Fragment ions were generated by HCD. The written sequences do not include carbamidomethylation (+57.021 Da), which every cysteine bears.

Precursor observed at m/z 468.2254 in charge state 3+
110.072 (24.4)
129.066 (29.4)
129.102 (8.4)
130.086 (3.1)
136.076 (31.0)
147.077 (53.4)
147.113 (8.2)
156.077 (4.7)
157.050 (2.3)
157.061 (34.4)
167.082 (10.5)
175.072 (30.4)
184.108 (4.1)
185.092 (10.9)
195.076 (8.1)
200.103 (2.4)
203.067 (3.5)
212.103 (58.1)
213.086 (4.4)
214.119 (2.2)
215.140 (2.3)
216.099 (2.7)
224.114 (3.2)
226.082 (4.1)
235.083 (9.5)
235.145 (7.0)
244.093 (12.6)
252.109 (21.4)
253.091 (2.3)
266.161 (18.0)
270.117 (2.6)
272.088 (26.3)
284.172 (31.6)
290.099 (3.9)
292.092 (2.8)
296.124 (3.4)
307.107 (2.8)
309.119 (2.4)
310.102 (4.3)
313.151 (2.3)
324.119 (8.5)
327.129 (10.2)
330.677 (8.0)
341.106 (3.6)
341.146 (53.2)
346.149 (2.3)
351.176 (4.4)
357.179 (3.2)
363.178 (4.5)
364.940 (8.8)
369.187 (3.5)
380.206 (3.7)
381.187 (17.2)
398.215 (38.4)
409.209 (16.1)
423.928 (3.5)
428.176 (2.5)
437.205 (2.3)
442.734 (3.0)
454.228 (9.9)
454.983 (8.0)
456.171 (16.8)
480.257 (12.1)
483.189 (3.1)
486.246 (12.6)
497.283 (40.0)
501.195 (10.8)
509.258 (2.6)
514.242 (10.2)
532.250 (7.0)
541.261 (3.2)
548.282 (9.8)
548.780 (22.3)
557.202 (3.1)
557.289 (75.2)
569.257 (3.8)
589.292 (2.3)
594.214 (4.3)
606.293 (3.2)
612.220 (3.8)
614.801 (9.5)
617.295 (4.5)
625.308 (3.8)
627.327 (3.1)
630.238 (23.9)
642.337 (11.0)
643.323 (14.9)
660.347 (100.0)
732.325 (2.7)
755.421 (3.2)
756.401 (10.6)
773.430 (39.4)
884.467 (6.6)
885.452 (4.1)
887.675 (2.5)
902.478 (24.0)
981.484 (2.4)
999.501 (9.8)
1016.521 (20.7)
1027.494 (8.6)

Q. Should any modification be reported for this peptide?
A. No, none.

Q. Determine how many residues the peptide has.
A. Peptide length = 12 residues.

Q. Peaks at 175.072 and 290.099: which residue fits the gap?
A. The gap amounts to 115.027; the matching residue is aspartate (D) at residue mass 115.027.

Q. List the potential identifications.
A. SSDPNELYVNHK [99%]

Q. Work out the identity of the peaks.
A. 110.072 -> Imm-H, 129.102 -> y1-H2O+, 130.086 -> y1-NH3+, 136.076 -> Imm-Y, 147.077 -> a2+, 147.113 -> y1+, 157.061 -> b2-H2O+, 175.072 -> b2+, 184.108 -> int PN-CO, 185.092 -> int DP-CO, 203.067 -> int SD, 212.103 -> int PN, 213.086 -> int DP, 214.119 -> int VN, 216.099 -> int NE-CO, 224.114 -> int NH-CO, 226.082 -> int NE-H2O, 244.093 -> int NE, 252.109 -> int NH, 266.161 -> y2-H2O+, 272.088 -> b3-H2O+, 284.172 -> y2+, 290.099 -> b3+, 327.129 -> int DPN, 330.677 -> y5++, 341.146 -> int PNE, 351.176 -> int VNH, 357.179 -> int NEL, 380.206 -> y3-H2O+, 381.187 -> y3-NH3+, 398.215 -> y3+, 442.734 -> y7-H2O++, 454.228 -> int PNEL, 456.171 -> int DPNE, 480.257 -> y4-NH3+, 483.189 -> b5-H2O+, 497.283 -> y4+, 501.195 -> b5+, 514.242 -> int YVNH, 548.282 -> y9-H2O++, 548.780 -> y9-NH3++, 557.289 -> y9++, 606.293 -> y10-NH3++, 614.801 -> y10++, 617.295 -> int PNELY, 630.238 -> b6+, 643.323 -> y5-NH3+, 660.347 -> y5+, 756.401 -> y6-NH3+, 773.430 -> y6+, 884.467 -> y7-H2O+, 885.452 -> y7-NH3+, 902.478 -> y7+, 1016.521 -> y8+

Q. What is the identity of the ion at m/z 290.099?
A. The ion observed at m/z 290.099 is b3+. It represents the first 3 residues (SSD), charge 1+.

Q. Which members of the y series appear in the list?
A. y1, y2, y3, y4, y5, y6, y7, y8, y9 and y10.

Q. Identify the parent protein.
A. DNA-directed RNA polymerases I and III subunit RPAC1 (POLR1C, O15160), residues 156 to 167.